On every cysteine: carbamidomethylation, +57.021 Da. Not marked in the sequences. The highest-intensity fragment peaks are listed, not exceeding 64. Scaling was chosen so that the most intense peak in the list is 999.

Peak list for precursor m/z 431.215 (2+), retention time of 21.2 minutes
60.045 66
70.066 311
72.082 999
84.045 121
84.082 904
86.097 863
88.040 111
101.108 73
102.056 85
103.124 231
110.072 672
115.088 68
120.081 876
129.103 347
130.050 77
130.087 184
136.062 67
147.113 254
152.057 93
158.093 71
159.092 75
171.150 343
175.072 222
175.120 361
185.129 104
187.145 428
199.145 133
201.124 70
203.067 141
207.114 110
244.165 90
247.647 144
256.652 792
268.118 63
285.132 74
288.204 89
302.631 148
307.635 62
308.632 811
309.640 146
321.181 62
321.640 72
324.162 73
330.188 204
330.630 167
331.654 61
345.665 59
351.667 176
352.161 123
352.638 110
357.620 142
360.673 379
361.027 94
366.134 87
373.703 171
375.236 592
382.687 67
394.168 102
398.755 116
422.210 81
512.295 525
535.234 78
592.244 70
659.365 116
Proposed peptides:
1. DSFHSLR [99%]
PTMs: none; Theoretical neutral mass: 860.4141 Da; Matched intensity: 43%; Cleavages seen: 6 of 6; Protein: Protein max (MAX, P61244); Neutral mass: 860.415 Da; Residues the ladder does not order: none
Peak annotations: 60.045 = immonium S | 86.097 = immonium L/I | 88.040 = a1 | 110.072 = immonium H | 120.081 = immonium F | 158.093 = y1-NH3 | 175.072 = a2 | 175.120 = y1 | 201.124 = int(SL) | 203.067 = b2 | 247.647 = y4-H2O++ | 256.652 = y4++ | 288.204 = y2 | 321.181 = y5-H2O++ | 330.188 = y5++ | 373.703 = y6++ | 375.236 = y3 | 422.210 = parent-H2O++ | 512.295 = y4 | 659.365 = y5

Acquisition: In terms of species, the sample is from Homo sapiens. The sample: time: 1 h; method: label-free. Peptides were produced with trypsin as the protease. Fragmentation technique: HCD.